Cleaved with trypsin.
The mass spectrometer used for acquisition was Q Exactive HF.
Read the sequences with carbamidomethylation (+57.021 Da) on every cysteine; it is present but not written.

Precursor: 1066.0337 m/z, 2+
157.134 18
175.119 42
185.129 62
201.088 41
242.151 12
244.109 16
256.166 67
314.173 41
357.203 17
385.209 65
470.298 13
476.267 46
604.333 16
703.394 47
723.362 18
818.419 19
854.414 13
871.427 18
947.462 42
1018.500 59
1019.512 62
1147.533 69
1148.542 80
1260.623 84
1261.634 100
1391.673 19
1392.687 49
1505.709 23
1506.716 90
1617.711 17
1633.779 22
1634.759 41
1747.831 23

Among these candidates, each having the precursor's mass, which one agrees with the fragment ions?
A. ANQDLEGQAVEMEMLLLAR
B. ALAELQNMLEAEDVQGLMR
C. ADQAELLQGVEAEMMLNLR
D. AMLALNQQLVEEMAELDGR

B (ALAELQNMLEAEDVQGLMR). Tally of matched b and y ions: 1 for A, 15 for B, 1 for C and 3 for D.

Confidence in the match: confident
Assigned peaks: a2 157.134; y1 175.119; b2 185.129; internal AE 201.088; internal LQ 242.151; b3 256.166; internal LAE 314.173; b4 385.209; y4 476.267; y6 703.394; b7-NH3 723.362; y7 818.419; b8-NH3 854.414; b8 871.427; y8 947.462; y9 1018.500; y9 M+1 1019.512; y10 1147.533; y10 M+1 1148.542; y11 1260.623; y11 M+1 1261.634; y12 1391.673; y13 1505.709; y14 1633.779